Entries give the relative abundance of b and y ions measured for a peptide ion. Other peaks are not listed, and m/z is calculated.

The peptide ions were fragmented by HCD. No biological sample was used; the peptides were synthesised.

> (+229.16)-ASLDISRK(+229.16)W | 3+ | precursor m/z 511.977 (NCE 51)
205.097 2 y(1)
301.207 36 b(1)
359.732 1 y(3)²⁺
388.239 64 b(2)
403.248 1 y(4)²⁺
459.790 5 y(5)²⁺
486.787 1 b(7)²⁺
501.323 26 b(3)
562.355 19 y(2)
616.350 100 b(4)
617.361 27 y(8)²⁺
718.456 1 y(3)
729.434 5 b(5)
816.466 4 b(6)
918.572 2 y(5)
972.568 1 b(7)
1033.599 4 y(6)

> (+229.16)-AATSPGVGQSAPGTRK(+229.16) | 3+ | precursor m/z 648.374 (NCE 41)
301.207 69 b(1)
372.244 56 b(2)
376.276 43 y(1)
394.253 29 y(5)²⁺
429.772 8 y(6)²⁺
473.292 66 b(3)
537.317 8 y(8)²⁺
560.324 94 b(4)
565.828 20 y(9)²⁺
615.362 14 y(10)²⁺
643.873 7 y(11)²⁺
690.446 5 y(4)
692.399 99 y(12)²⁺
714.398 100 b(6)
735.915 33 y(13)²⁺
784.423 7 b(15)²⁺
786.439 20 y(14)²⁺
787.499 54 y(5)
813.467 37 b(7)
821.957 23 y(15)²⁺
858.536 17 y(6)
870.488 29 b(8)
945.568 25 y(7)
998.547 9 b(9)
1073.626 8 y(8)
1085.579 11 b(10)
1130.648 56 y(9)
1156.616 6 b(11)
1286.738 14 y(11)
1383.791 41 y(12)
1470.823 8 y(13)

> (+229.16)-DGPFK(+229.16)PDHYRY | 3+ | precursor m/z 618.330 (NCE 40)
182.081 7 y(1)
338.182 14 y(2)
345.197 78 b(1)
402.219 22 b(2)
499.271 3 b(3)
501.246 6 y(3)
502.302 45 b(5)²⁺
604.325 6 y(7)²⁺
608.342 100 b(7)²⁺
638.305 86 y(4)
646.340 12 b(4)
676.872 13 b(8)²⁺
677.859 6 y(8)²⁺
726.385 2 y(9)²⁺
754.896 16 y(10)²⁺
758.403 9 b(9)²⁺
850.384 20 y(6)

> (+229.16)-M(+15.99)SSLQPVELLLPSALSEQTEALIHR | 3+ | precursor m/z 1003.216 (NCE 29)
175.119 6 y(1)
312.178 8 y(2)
377.206 1 b(1)
425.262 6 y(3)
538.346 3 y(4)
551.270 3 b(3)
609.383 6 y(5)
664.354 8 b(4)
684.367 1 y(12)²⁺
738.426 3 y(6)
776.410 18 y(14)²⁺
792.412 100 b(5)
832.952 4 y(15)²⁺
839.473 5 y(7)
967.532 7 y(8)
988.534 6 b(7)
1096.575 6 y(9)
1117.576 19 b(8)
1183.607 16 y(10)
1230.660 9 b(9)
1296.691 9 y(11)
1343.744 8 b(10)
1367.728 4 y(12)
1454.760 4 y(13)
1456.828 14 b(11)
1551.812 61 y(14)
1664.897 7 y(15)
1777.981 2 y(16)

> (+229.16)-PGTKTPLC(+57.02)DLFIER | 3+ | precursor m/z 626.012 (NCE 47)
175.119 100 y(1)
304.162 15 y(2)
307.197 16 b(4)²⁺
357.721 4 b(5)²⁺
384.244 1 b(2)
406.247 4 b(6)²⁺
417.246 14 y(3)
462.789 2 b(7)²⁺
564.314 18 y(4)
613.387 12 b(4)
677.398 49 y(5)
714.435 5 b(5)
775.406 2 y(13)²⁺
792.425 11 y(6)
952.456 13 y(7)
1065.540 6 y(8)
1162.593 7 y(9)

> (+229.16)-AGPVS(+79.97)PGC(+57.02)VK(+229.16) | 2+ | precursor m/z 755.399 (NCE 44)
301.207 55 b(1)
358.229 72 b(2)
376.276 100 y(1)
395.228 3 y(5)²⁺
455.282 10 b(3)
475.344 21 y(2)
554.350 14 b(4)
635.375 14 y(3)
692.396 16 y(4)
789.449 32 y(5)

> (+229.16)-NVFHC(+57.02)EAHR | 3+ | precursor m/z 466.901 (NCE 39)
175.119 41 y(1)
312.178 8 y(2)
336.648 2 y(5)²⁺
344.213 59 b(1)
364.208 8 b(4)²⁺
383.215 23 y(3)
405.177 9 y(6)²⁺
443.282 100 b(2)
444.223 4 b(5)²⁺
478.711 1 y(7)²⁺
508.745 5 b(6)²⁺
512.258 24 y(4)
544.263 2 b(7)²⁺
590.350 75 b(3)
672.288 54 y(5)
727.409 7 b(4)
809.347 13 y(6)
956.416 3 y(7)
1016.482 2 b(6)
1087.519 1 b(7)

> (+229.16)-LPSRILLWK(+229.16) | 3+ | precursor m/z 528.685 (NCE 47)
342.224 22 b(4)²⁺
343.254 100 b(1)
376.276 71 y(1)
398.766 4 b(5)²⁺
440.307 3 b(2)
455.308 6 b(6)²⁺
511.850 5 b(7)²⁺
527.339 13 b(3)
562.355 72 y(2)
621.400 13 y(8)²⁺
675.439 32 y(3)
683.440 2 b(4)
788.523 14 y(4)
901.607 6 y(5)
1022.692 2 b(7)

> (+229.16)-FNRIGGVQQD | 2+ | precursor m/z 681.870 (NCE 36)
134.045 12 y(1)
262.103 28 y(2)
377.239 24 b(1)
390.162 9 y(3)
409.248 9 b(5)²⁺
437.758 23 b(6)²⁺
487.293 25 b(7)²⁺
491.282 7 b(2)
551.322 100 b(8)²⁺
615.351 80 b(9)²⁺
647.383 16 b(3)
817.488 9 b(5)
872.458 9 y(8)
874.510 17 b(6)
973.578 23 b(7)
986.501 20 y(9)
1101.637 22 b(8)

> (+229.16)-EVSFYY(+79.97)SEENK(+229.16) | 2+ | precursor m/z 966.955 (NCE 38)
359.213 100 b(1)
376.276 35 y(1)
458.281 49 b(2)
490.319 34 y(2)
545.313 41 b(3)
619.361 17 y(3)
692.382 26 b(4)
748.404 7 y(4)
835.436 17 y(5)
855.445 19 b(5)
1078.466 5 y(6)
1098.475 6 b(6)
1185.507 1 b(7)
1241.529 4 y(7)
1314.549 2 b(8)
1388.597 2 y(8)
1443.592 1 b(9)
1475.629 3 y(9)

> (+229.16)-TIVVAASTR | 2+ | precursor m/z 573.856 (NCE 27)
175.119 100 y(1)
331.218 83 b(1)
363.199 7 y(3)
444.302 57 b(2)
505.273 33 y(5)
543.370 50 b(3)
604.341 44 y(6)
642.439 40 b(4)
703.410 53 y(7)
713.476 39 b(5)
784.513 38 b(6)
816.494 41 y(8)
871.545 27 b(7)
972.593 17 b(8)